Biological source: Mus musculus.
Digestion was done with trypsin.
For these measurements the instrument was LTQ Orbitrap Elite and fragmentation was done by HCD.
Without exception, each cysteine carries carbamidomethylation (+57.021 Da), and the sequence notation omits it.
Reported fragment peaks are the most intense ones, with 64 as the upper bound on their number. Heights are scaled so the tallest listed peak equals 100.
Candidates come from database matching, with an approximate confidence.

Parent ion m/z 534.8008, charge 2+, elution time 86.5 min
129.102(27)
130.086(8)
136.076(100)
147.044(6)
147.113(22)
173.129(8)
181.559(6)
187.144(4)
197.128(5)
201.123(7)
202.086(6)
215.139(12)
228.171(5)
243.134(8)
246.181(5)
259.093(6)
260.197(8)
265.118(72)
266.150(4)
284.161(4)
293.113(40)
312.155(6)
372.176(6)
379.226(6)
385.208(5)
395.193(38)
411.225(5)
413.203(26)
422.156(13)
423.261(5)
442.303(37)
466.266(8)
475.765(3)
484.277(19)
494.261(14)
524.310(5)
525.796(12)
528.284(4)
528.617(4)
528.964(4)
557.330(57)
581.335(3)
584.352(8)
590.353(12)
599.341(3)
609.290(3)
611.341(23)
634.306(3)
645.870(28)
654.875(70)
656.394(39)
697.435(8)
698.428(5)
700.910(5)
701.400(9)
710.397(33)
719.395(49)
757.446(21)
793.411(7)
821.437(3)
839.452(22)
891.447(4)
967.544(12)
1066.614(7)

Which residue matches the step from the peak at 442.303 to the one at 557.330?
Spacing 115.027 -> aspartate (D), residue mass 115.027.

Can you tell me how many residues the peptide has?
Residues: 10.

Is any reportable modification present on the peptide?
Yes, this peptide has cyclisation to pyroglutamate on the N-terminus.

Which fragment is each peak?
129.102 y1-H2O; 130.086 y1-NH3; 147.113 y1; 228.171 y2-H2O; 246.181 y2; 284.161 a3; 312.155 b3; 379.226 y7++; 385.208 a4; 395.193 b4-H2O; 411.225 int(VDPV); 413.203 b4; 442.303 y4; 494.261 b5-H2O; 525.796 parent-H2O++; 557.330 y5; 609.290 b6-H2O; 656.394 y6; 757.446 y7

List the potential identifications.
[Gln->pyro-Glu]-QSLTVDPVVK
Match confidence: 99%
Likely also present: YEEIVKEVSTYIK, 3+, precursor 534.29. Ions: 260.197 y2; 293.113 b2; 422.156 b3; 423.261 y3; 524.310 y4; 611.341 y5; 634.306 b5; 839.452 y7; 891.447 b7; 967.544 y8; 1066.614 y9